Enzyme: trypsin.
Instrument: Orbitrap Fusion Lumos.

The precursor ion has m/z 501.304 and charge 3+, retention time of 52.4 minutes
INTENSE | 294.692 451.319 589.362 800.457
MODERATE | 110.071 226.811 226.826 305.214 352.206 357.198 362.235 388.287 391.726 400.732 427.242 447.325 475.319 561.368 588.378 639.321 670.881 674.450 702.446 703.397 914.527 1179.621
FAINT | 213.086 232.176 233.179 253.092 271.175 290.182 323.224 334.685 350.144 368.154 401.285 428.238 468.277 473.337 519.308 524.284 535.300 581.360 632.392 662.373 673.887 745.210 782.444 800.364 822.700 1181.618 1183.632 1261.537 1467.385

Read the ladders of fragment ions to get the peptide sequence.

Precursor neutral mass is 1500.890 Da (m/z 501.304, charge state 3+).

y series, read from the C-terminus, starting from water plus a proton (19.018):
y1 451.319: +432.301 = K(+304.21)
y2 588.378: +137.059 = H
y4 800.457: +212.079 = a gap, perhaps D + P
From the last y ion up to MH+: 701.44 = a gap (residues unknown)

For the b series, read from the N-terminus and start from a proton (1.007):
b1 362.235: +361.228 = G with the terminal +304.21
b2 475.319: +113.084 = L/I
b3 589.362: +114.043 = N
b4 702.446: +113.084 = L/I
b6 914.527: +212.081 = a gap, perhaps D + P
Interval from the last b ion to the full peptide (MH+ less H2O): 569.36 = a gap, perhaps H + K(+304.21)

Putting the steps together: (tmtpro)-GLNL<gap 212.081>HK(tmtpro). This is not a full sequence. L is written for L/I.

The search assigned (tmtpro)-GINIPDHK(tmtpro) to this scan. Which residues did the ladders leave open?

212.081 = PD (calculated 212.080)
The whole peptide comes to 1500.891 Da, against 1500.890 measured.

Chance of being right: 0.99
Matched peaks:
451.319 → y(1)+
588.378 → y(2)+
294.692 → y(2)++
352.206 → y(3)++
800.457 → y(4)+
400.732 → y(4)++
362.235 → b(1)+
475.319 → b(2)+
589.362 → b(3)+
702.446 → b(4)+
914.527 → b(6)+
782.444 → y(4)-H2O+
391.726 → y(4)-H2O++
447.325 → a(2)+
561.368 → a(3)+
674.450 → a(4)+
213.086 → int. PD
253.092 → int. DH
350.144 → int. PDH
110.071 → imm H
305.214 → intact tag